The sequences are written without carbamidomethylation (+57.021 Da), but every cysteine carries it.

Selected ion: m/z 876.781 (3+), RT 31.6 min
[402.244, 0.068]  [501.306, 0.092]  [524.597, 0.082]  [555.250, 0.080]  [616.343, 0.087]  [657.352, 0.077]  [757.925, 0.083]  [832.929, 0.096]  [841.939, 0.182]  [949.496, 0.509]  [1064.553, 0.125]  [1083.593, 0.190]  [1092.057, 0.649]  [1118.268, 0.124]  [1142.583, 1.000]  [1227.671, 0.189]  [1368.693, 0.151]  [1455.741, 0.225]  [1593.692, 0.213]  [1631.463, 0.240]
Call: TGSVTGDLSQNINNSGPLEKDVIGGR
Confidence in the match: probable, 90%
Bond coverage: 9 of 25
Organism: Arabidopsis thaliana
Measured neutral mass: 2627.321 Da
Order not fixed by the main ion series: T1-V4, G6-L8, S9-Q10, N11-I12, S15-K20, I23-R26
Interpreted peaks: 402.244 -> y4 | 501.306 -> y5 +V | 616.343 -> y6 +D | 1227.671 -> y12 | 1455.741 -> y14 +NN | 841.939 -> y16 2+ +NI | 949.496 -> y18 2+ +SQ | 1092.057 -> y21 2+ +GDL | 1142.583 -> y22 2+ +T | 832.929 -> y16-H2O 2+

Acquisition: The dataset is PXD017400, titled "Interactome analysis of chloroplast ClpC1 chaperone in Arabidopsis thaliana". The sample originates from Arabidopsis thaliana. Sample conditions: material: rosette leaf, StrepTactin affinity eluate. Digestion: trypsin. Instrument = Q Exactive.